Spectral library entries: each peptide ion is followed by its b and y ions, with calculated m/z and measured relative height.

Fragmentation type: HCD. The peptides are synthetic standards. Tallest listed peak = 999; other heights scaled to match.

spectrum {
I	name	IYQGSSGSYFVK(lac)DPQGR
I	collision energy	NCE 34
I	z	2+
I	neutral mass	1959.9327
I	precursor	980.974
          m/e    norm. int.         label
=========================================
       175.12           104            y1
       232.14            76            y2
       277.15            51            b2
       457.25           999            y4
       462.23            38            b4
       572.28           114            y5
       772.39           196            y6
       871.46           106            y7
      1018.53           153            y8
      1181.59            99            y9
      1268.63            49           y10
      1325.65           129           y11
      1412.68           110           y12
      1499.71            41           y13
      1556.73           164           y14
      1684.79            42           y15
}

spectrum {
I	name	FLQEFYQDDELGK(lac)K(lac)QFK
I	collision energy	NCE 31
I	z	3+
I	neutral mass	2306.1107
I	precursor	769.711
          m/e    norm. int.         label
=========================================
       147.11           537            y1
       261.16           290            b2
       294.18           336            y2
       389.22           203            b3
       411.74           183          y5^2
       422.24           256            y3
       440.25            22          y6^2
       496.79            12          y7^2
       518.26           185            b4
       622.36           241            y4
       665.33           205            b5
       740.37           298         y11^2
       822.47           453            y5
       828.39           297            b6
       843.39            15         b13^2
       879.49           999            y6
       895.44            73         y13^2
       959.96            60         y14^2
       992.58           412            y7
      1071.48            57            b8
      1080.53            13         y16^2
      1081.01            36         b16^2
      1121.62           115            y8
      1186.51            21            b9
      1236.65            51            y9
      1315.55           107           b10
      1351.67            28           y10
      1428.63            32           b11
      1479.73            48           y11
      1485.65            20           b12
      1685.77            16           b13
}

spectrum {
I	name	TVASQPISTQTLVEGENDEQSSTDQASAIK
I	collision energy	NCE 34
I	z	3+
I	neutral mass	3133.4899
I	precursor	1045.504
          m/e    norm. int.         label
=========================================
       147.11           377            y1
       201.12           853            b2
       260.20           267            y2
       272.16           482            b3
       331.23           229            y3
       359.19           147            b4
       418.27           590            y4
       487.25           201            b5
       489.30           339            y5
       584.30            78            b6
       617.36           340            y6
       697.39           126            b7
       732.39           311            y7
       784.42            70            b8
       833.44           297            y8
       885.47            33            b9
       920.47           563            y9
      1007.50           999           y10
      1013.53            76           b10
      1114.57            80           b11
      1135.56           359           y11
      1264.60           265           y12
      1379.63           189           y13
      1493.67           190           y14
      1622.71            38           y15
      1679.74           212           y16
      1808.78           112           y17
      1907.85            50           y18
}

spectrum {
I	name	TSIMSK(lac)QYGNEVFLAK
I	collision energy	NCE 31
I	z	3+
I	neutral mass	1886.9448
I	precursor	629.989
          m/e    norm. int.         label
=========================================
       147.11           488            y1
       189.09           735            b2
       218.15           802            y2
       302.17           657            b3
       331.23           340            y3
       360.68            53          b6^2
       410.73             4          y7^2
       424.71            14          b7^2
       433.21           294            b4
       439.24            33          y8^2
       478.30           759            y4
       520.24           201            b5
       520.77            50          y9^2
       534.76            34          b9^2
       577.37           364            y5
       584.80            20         y10^2
       591.78            16         b10^2
       656.30            43         b11^2
       684.86            58         y11^2
       706.41           317            y6
       720.36            97            b6
       820.46           395            y7
       848.42           164            b7
       877.48           999            y8
      1011.48            12            b8
      1040.54           639            y9
      1068.50             6            b9
      1168.60            60           y10
      1311.59             8           b11
      1368.72            17           y11
      1410.66             4           b12
}

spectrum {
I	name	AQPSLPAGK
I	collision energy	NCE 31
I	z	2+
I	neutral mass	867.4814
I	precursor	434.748
          m/e    norm. int.         label
=========================================
       147.11           100            y1
       200.10           466            b2
       204.13            70            y2
       275.17            45            y3
       335.20           446          y7^2
       372.22           619            y4
       384.19            12            b4
       485.31            70            y5
       497.27             3            b5
       572.34            79            y6
       669.39           999            y7
       722.38             1            b8
}

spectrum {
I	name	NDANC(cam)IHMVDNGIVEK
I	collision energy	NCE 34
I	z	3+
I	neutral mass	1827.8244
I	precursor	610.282
          m/e    norm. int.         label
=========================================
       147.11           750            y1
       230.08           999            b2
       276.16           648            y2
       301.11           269            b3
       375.22           894            y3
       415.16            36            b4
       488.31            97            y4
       545.33           239            y5
       571.29           737         y10^2
       627.83           182         y11^2
       659.37           649            y6
       707.84           263         y12^2
       764.87           483         y13^2
       774.40           665            y7
       800.38           444         y14^2
       857.90           208         y15^2
       873.47           702            y8
      1004.51           979            y9
      1141.57           987           y10
      1254.65           163           y11
      1341.53            86           b12
}